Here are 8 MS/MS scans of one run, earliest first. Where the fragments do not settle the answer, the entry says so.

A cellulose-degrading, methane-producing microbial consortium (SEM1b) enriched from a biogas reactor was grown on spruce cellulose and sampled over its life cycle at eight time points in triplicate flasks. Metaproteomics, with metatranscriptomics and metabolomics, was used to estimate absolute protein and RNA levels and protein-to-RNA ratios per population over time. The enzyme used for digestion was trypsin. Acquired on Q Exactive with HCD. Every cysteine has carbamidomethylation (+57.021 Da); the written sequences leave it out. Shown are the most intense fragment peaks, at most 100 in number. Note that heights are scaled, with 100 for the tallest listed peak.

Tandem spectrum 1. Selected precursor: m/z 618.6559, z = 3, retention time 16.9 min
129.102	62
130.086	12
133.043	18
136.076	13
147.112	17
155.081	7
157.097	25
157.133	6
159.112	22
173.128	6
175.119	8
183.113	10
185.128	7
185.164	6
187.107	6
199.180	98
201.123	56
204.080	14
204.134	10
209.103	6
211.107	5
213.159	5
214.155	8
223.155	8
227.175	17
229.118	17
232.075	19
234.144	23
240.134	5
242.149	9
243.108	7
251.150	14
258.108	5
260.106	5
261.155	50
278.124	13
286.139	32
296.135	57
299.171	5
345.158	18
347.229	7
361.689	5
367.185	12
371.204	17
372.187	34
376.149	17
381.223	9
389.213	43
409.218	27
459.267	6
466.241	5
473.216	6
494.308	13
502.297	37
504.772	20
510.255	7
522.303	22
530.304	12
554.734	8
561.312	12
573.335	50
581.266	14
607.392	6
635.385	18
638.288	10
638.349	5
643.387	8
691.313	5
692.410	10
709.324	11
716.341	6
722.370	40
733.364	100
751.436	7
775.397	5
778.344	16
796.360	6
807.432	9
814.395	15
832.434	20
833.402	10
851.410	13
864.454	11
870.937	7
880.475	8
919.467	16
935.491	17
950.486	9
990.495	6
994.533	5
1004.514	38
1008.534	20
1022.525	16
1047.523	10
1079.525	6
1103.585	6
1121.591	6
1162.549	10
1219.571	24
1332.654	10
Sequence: IISAHLGN(+0.98)GASVCAIQGGK, 0.99
Modified residues: deamidation on N8; Molecular formula: C78H132N24O26S; Residues the ladder does not order: S3-H5
Assigned peaks:
- y1, 147.112
- y2, 204.134
- y3, 261.155
- y4, 389.213
- y5, 502.297
- y6, 573.335
- y7, 733.364
- y7++, 367.185
- y8, 832.434
- y9, 919.467
- y10, 990.495
- y11, 1047.523
- y12, 1162.549
- y13, 1219.571
- y14, 1332.654
- y17++, 814.395
- y18++, 870.937
- b2, 227.175
- b5, 522.303
- b6, 635.385
- b7, 692.410
- b8, 807.432
- b9, 864.454
- b10, 935.491
- b11, 1022.525
- b12, 1121.591
- y1-H2O, 129.102
- y1-NH3, 130.086
- y2-NH3, 187.107
- y4-H2O, 371.204
- y4-NH3, 372.187
- y7-NH3, 716.341
- b11-H2O, 1004.514
- b12-H2O, 1103.585
- a2, 199.180
- a5, 494.308
- a6, 607.392
- a11, 994.533
- AI-CO internal, 157.133
- IS-CO internal, 173.128
- IS-H2O internal, 183.113
- AI internal, 185.128
- IS internal, 201.123
- CA-CO internal, 204.080
- AH internal, 209.103
- IQ-CO internal, 214.155
- HL-CO internal, 223.155
- CA internal, 232.075
- IQ internal, 242.149
- QGG internal, 243.108
- HL internal, 251.150
- VC internal, 260.106
- SAH-H2O internal, 278.124
- LGN(+0.98) internal, 286.139
- SAH internal, 296.135
- IQG internal, 299.171
- CAI internal, 345.158
- ISAH internal, 409.218
- CAIQ internal, 473.216
- imm(C(cam)), 133.043

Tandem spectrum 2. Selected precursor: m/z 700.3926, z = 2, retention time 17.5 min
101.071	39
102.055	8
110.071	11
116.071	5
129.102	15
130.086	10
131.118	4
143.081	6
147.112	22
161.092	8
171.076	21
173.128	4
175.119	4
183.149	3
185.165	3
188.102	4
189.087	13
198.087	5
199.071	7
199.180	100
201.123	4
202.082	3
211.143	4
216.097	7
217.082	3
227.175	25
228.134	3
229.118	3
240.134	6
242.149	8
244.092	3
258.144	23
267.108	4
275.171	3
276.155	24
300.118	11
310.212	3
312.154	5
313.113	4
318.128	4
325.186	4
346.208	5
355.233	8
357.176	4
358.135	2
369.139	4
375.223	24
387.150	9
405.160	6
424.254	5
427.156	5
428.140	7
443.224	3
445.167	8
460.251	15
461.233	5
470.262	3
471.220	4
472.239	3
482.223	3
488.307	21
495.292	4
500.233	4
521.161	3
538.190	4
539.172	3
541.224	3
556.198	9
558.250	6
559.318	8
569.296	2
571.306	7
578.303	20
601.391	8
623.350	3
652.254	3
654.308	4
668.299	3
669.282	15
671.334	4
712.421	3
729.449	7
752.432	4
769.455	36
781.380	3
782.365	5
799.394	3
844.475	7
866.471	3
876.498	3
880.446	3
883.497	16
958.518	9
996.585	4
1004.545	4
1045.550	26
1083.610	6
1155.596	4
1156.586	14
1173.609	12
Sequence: no confident match

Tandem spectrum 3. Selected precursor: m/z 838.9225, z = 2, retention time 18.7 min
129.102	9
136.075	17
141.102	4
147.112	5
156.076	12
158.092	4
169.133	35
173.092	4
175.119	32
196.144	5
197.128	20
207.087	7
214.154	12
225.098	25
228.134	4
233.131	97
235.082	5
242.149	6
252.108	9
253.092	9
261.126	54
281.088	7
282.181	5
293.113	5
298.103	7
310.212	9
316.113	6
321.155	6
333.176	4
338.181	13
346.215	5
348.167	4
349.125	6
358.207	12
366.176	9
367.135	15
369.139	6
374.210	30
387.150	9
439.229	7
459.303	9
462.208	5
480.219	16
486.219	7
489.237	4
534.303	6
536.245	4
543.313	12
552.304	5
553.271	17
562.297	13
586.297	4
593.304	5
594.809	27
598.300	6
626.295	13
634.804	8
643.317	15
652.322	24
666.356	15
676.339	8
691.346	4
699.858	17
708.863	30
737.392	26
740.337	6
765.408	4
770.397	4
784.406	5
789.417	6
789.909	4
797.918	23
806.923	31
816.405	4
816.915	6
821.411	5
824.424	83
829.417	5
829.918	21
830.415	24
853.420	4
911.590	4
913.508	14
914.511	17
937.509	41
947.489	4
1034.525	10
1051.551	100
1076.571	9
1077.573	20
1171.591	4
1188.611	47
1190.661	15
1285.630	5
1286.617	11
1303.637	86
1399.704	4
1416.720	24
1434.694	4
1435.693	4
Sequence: M(+15.99)IIN(+0.98)HNISALNTYR, 0.99
Modified residues: oxidation on M1 and deamidation on N4; Molecular formula: C72H117N21O23S; Residues the ladder does not order: none
Assigned peaks:
- y1, 175.119
- y2, 338.181
- y3, 439.229
- y4, 553.271
- y5, 666.356
- y6, 737.392
- y7, 824.424
- y8, 937.509
- y9, 1051.551
- y10, 1188.611
- y10++, 594.809
- y11, 1303.637
- y11++, 652.322
- y12, 1416.720
- y12++, 708.863
- y13++, 765.408
- b2, 261.126
- b3, 374.210
- b4, 489.237
- b5, 626.295
- b6, 740.337
- b7, 853.420
- y1-NH3, 158.092
- y2-NH3, 321.155
- y4-NH3, 536.245
- y9-NH3, 1034.525
- y10-NH3, 1171.591
- y10-NH3++, 586.297
- y11-H2O, 1285.630
- y11-NH3, 1286.617
- y11-H2O++, 643.317
- y12-NH3, 1399.704
- y12-H2O++, 699.858
- b2-CH4SO, 197.128
- b3-CH4SO, 310.212
- b5-CH4SO, 562.297
- b6-CH4SO, 676.339
- b9-CH4SO, 947.489
- a2, 233.131
- a3, 346.215
- a5, 598.300
- p-CH4SO++, 806.923
- p-H2O++, 829.918
- p-NH3++, 830.415
- N(+0.98)H-CO internal, 225.098
- NI internal, 228.134
- HN internal, 252.108
- N(+0.98)H internal, 253.092
- IN(+0.98)H internal, 366.176
- N(+0.98)HN internal, 367.135
- IN(+0.98)HN internal, 480.219
- imm(Y), 136.075

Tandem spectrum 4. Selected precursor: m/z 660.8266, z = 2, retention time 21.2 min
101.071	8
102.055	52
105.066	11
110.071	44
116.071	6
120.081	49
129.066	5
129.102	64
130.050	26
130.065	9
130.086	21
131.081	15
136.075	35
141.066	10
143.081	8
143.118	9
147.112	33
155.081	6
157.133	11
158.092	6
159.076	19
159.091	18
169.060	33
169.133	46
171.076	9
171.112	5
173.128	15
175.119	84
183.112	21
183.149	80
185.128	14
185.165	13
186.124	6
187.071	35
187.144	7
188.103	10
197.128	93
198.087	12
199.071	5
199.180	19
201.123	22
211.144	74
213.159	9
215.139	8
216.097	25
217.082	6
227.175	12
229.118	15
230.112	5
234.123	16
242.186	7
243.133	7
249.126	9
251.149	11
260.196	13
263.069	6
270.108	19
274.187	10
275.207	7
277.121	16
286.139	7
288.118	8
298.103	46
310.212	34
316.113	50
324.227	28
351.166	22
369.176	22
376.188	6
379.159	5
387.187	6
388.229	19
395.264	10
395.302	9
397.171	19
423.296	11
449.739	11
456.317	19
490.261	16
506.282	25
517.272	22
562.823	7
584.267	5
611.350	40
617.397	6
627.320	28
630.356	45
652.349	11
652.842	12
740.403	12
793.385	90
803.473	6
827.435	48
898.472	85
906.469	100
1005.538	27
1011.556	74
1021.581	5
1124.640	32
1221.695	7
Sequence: EGEVLM(+31.99)LENVR, 0.90
Modified residues: dioxidation on M6; Molecular formula: C54H93N15O21S; Residues the ladder does not order: E1-G2
Assigned peaks:
- y1, 175.119
- y2, 274.187
- y3, 388.229
- y4, 517.272
- y5, 630.356
- y6, 793.385
- y7, 906.469
- y8, 1005.538
- b2, 187.071
- b3, 316.113
- y1-NH3, 158.092
- b2-H2O, 169.060
- b3-H2O, 298.103
- b4-H2O, 397.171
- a1, 102.055
- a2, 159.076
- a3, 288.118
- GEV internal, 286.139
- VLM(+31.99) internal, 376.188

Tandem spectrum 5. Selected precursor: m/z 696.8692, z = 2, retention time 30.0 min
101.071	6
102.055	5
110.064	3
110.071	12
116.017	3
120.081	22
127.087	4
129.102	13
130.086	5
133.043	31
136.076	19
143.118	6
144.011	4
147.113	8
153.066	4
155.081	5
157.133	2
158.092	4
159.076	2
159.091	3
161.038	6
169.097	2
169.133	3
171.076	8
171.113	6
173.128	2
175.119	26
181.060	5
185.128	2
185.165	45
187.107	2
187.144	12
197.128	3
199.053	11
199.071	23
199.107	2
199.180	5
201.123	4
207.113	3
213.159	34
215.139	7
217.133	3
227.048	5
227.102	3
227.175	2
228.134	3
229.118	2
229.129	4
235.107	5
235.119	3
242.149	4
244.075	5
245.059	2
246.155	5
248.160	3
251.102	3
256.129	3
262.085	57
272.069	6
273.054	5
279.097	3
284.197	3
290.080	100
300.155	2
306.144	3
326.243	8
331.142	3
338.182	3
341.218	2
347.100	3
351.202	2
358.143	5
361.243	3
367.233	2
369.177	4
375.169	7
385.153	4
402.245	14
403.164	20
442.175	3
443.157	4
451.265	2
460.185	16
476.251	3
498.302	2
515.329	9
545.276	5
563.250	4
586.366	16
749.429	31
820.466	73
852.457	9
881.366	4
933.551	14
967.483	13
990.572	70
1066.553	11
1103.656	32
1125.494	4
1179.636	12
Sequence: CEIGIAYAIGVAR, 0.99
Modified residues: only the fixed ones; Molecular formula: C61H101N17O18S; Residues the ladder does not order: C1-E2, G10-V11
Assigned peaks:
- y1, 175.119
- y2, 246.155
- y4, 402.245
- y5, 515.329
- y6, 586.366
- y7, 749.429
- y8, 820.466
- y9, 933.551
- y10, 990.572
- y11, 1103.656
- b2, 290.080
- b3, 403.164
- b4, 460.185
- y1-NH3, 158.092
- y2-NH3, 229.129
- y5-NH3, 498.302
- b2-H2O, 272.069
- b3-H2O, 385.153
- b4-H2O, 442.175
- a1, 133.043
- a2, 262.085
- a3, 375.169
- IG-CO internal, 143.118
- IA-CO internal, 157.133
- IG internal, 171.113
- IA internal, 185.128
- AY-CO internal, 207.113
- GVA internal, 228.134
- AY internal, 235.107
- GIA internal, 242.149
- IGI internal, 284.197
- EIG internal, 300.155
- AYA internal, 306.144
- AIGV internal, 341.218
- imm(E), 102.055
- imm(Y), 136.076

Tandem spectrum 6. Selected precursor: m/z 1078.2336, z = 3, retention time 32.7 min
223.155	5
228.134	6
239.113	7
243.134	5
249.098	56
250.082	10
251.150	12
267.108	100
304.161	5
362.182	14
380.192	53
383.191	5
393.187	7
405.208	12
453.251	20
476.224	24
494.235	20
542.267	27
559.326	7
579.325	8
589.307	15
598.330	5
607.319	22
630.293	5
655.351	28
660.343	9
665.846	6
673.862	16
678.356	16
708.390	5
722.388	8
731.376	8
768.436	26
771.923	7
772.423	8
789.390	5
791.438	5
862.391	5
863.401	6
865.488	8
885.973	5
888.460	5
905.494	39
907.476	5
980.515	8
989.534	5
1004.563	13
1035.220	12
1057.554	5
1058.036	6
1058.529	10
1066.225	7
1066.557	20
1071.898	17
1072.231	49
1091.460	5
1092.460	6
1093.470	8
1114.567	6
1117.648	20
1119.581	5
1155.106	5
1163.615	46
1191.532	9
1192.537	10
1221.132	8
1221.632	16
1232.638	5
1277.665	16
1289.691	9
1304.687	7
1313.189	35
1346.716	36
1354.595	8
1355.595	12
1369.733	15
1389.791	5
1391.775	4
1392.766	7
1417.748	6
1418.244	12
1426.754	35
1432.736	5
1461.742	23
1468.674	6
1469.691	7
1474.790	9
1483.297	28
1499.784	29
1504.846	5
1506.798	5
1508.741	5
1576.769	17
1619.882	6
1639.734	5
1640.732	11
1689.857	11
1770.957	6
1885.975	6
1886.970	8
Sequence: EHLNLALDGRPNIVIDDGGDLVHLLHTER selected as M+1, 0.99
Modified residues: none; Molecular formula: C140H227N43O45; Residues the ladder does not order: E1-H2, G9-R10, P11-N12, G19-D20, E28-R29
Assigned peaks:
- y2, 304.161
- y3, 405.208
- y4, 542.267
- y5, 655.351
- y6, 768.436
- y7, 905.494
- y7++, 453.251
- y8, 1004.563
- y9, 1117.648
- y9++, 559.326
- y11, 1289.691
- y12, 1346.716
- y12++, 673.862
- y13, 1461.742
- y13++, 731.376
- y14, 1576.769
- y15, 1689.857
- y21++, 1163.615
- y22++, 1221.132
- y23++, 1277.665
- y24++, 1313.189
- y25++, 1369.733
- y26++, 1426.754
- y27++, 1483.297
- b2, 267.108
- b3, 380.192
- b4, 494.235
- b5, 607.319
- b6, 678.356
- b7, 791.438
- b10, 1119.581
- b12++, 665.846
- b13++, 722.388
- b14++, 771.923
- b16, 1770.957
- b16++, 885.973
- b17, 1885.975
- b21++, 1114.567
- b23++, 1232.638
- y24-NH3++, 1304.687
- y26-H2O++, 1417.748
- y26-NH3++, 1418.244
- y27-NH3++, 1474.790
- b2-H2O, 249.098
- b3-H2O, 362.182
- b4-H2O, 476.224
- b5-H2O, 589.307
- b6-H2O, 660.343
- b8-H2O, 888.460
- b22-H2O++, 1155.106
- a2, 239.113
- a5, 579.325
- p-H2O+++, 1071.898
- p-NH3+++, 1072.231
- HL-CO internal, 223.155
- LN internal, 228.134
- HL internal, 251.150
- b14++ isotope, 772.423
- y22++ isotope, 1221.632
- b17 isotope, 1886.970

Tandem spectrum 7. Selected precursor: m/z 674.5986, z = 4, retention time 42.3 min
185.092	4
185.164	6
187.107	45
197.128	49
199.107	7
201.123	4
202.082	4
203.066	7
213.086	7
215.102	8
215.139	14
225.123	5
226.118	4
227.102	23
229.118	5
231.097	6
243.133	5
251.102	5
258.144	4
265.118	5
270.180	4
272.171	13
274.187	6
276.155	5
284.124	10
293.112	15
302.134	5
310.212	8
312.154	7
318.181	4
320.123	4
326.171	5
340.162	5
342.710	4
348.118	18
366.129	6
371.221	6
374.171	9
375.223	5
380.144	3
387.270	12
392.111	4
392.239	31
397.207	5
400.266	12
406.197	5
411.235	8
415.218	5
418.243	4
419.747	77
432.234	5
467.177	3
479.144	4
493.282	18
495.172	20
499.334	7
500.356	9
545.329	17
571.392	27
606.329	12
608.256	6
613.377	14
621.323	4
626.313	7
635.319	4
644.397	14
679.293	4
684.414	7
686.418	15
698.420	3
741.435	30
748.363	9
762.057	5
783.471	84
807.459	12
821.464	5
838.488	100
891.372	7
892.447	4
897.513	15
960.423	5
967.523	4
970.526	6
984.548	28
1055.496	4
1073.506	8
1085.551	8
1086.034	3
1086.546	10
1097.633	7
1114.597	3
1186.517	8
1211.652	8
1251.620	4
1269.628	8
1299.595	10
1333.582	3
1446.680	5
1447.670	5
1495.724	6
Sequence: DVPVIGFLAHMDTSPEFPGANVKPR selected as M+1, 0.99
Modified residues: none; Molecular formula: C122H188N32O35S; Residues the ladder does not order: D1-V2, G6-S14, P24-R25
Assigned peaks:
- y2, 272.171
- y3, 400.266
- y4, 499.334
- y5, 613.377
- y6, 684.414
- y6++, 342.710
- y7, 741.435
- y7++, 371.221
- y8, 838.488
- y8++, 419.747
- y9++, 493.282
- y10, 1114.597
- y11, 1211.652
- y11++, 606.329
- y20++, 1086.034
- y21+++, 762.057
- b2, 215.102
- b3, 312.154
- y8-NH3, 821.464
- y8-NH3++, 411.235
- b24-H2O++, 1251.620
- a2, 187.107
- PGA internal, 226.118
- VIG internal, 270.180
- PVI internal, 310.212
- IGF internal, 318.181
- PGAN internal, 340.162
- PEF internal, 374.171

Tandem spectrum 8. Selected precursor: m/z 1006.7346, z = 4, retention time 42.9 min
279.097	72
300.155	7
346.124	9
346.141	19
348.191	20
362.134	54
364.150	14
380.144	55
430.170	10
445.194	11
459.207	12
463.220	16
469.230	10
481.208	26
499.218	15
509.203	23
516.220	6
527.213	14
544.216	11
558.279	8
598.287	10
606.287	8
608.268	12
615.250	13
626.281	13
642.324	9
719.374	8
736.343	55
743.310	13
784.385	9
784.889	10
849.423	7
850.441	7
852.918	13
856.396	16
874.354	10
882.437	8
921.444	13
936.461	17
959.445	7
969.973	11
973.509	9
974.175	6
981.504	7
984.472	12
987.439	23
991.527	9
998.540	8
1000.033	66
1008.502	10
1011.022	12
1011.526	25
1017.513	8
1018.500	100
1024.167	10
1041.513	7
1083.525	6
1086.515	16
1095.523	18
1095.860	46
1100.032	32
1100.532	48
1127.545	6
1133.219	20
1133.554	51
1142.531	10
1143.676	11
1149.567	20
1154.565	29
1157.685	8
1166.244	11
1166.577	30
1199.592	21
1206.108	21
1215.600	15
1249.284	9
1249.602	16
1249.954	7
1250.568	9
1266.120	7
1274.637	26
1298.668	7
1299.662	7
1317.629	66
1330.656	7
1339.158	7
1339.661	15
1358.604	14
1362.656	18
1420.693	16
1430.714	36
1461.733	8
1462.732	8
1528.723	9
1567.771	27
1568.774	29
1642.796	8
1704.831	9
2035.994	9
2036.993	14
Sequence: YDTFVITDEVYEHIVYPPHHHIYFASLPGMFER selected as M+1, 0.98
Modified residues: none; Molecular formula: C191H264N44O51S; Residues the ladder does not order: Y1-D2, T7-V10, F24-A25, P28-R33
Assigned peaks:
- y6, 736.343
- y7, 849.423
- y8, 936.461
- y10, 1154.565
- y11, 1317.629
- y12, 1430.714
- y13, 1567.771
- y13++, 784.385
- y14, 1704.831
- y14++, 852.918
- y15++, 921.444
- y16++, 969.973
- y17, 2035.994
- y17++, 1018.500
- y18++, 1100.032
- y19++, 1149.567
- y20++, 1206.108
- y21++, 1274.637
- y22++, 1339.158
- y23++, 1420.693
- y27++, 1642.796
- y27+++, 1095.523
- y28+++, 1133.219
- y29+++, 1166.244
- b2, 279.097
- b3, 380.144
- b4, 527.213
- b5, 626.281
- y21-NH3++, 1266.120
- y22-NH3++, 1330.656
- b3-H2O, 362.134
- b4-H2O, 509.203
- b5-H2O, 608.268
- a4, 499.218
- a5, 598.287
- TDE internal, 346.124
- DTF-H2O internal, 346.141
- TFV internal, 348.191
- DTF internal, 364.150
- YEH internal, 430.170
- TDEV internal, 445.194
- ITDE internal, 459.207
- DTFV internal, 463.220
- PPHH internal, 469.230
- PPHHH internal, 606.287
- PPHHHI internal, 719.374
- y13++ isotope, 784.889
- y27+++ isotope, 1095.860
- y18++ isotope, 1100.532
- y28+++ isotope, 1133.554
- y29+++ isotope, 1166.577
- y22++ isotope, 1339.661
- y13 isotope, 1568.774
- y17 isotope, 2036.993